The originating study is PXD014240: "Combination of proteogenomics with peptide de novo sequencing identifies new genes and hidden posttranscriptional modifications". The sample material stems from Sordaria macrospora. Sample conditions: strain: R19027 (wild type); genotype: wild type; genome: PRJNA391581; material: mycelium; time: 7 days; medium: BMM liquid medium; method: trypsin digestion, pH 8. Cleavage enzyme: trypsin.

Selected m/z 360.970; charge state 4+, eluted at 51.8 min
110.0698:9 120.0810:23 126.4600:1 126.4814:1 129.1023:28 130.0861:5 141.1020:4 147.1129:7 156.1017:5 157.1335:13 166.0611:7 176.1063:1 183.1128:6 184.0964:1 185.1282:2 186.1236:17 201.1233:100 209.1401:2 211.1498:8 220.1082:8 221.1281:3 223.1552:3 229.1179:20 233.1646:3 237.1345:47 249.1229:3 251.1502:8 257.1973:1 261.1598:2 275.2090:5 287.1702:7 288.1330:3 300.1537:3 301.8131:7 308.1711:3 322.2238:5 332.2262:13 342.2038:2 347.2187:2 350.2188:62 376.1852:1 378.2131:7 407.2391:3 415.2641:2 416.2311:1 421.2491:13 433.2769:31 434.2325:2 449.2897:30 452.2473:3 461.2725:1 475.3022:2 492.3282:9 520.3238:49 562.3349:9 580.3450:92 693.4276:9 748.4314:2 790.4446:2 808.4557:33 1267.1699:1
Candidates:
#1 VHLVAIDIFTGKK, high, 99%
PTMs: none
Formula: C68H113N17O17
Theoretical neutral mass: 1439.8500 Da
Intensity explained: 89%
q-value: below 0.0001
Protein match: Eukaryotic translation initiation factor 5A (SMACR_01714, A0A8S9A1U8)
Location: 63-75
Neutral mass: 1439.851 Da
Marked peaks: 110.0698 imm H | 120.0810 imm F | 129.1023 y1-18 | 130.0861 y1-17 | 147.1129 y1 | 157.1335 int(AI-28) | 185.1282 int(AI) | 186.1236 int(GK) | 201.1233 int(ID-28) | 209.1401 a2 | 221.1281 int(FT-28) | 223.1552 int(HL-28) | 229.1179 int(ID) | 233.1646 int(IF-28) | 237.1345 b2 | 249.1229 int(FT) | 251.1502 int(HL) | 257.1973 y2-18 | 261.1598 int(IF) | 275.2090 y2 | 287.1702 int(TGK) | 300.1537 int(AID) | 322.2238 a3 | 332.2262 y3 | 342.2038 int(IDI) | 347.2187 y6^2+ | 350.2188 b3 | 376.1852 int(DIF) | 415.2641 y4-18 | 433.2769 y4 | 449.2897 b4 | 461.2725 y8^2+ | 492.3282 a5 | 520.3238 b5 | 562.3349 y5-18 | 580.3450 y5 | 693.4276 y6 | 748.4314 b7 | 790.4446 y7-18 | 808.4557 y7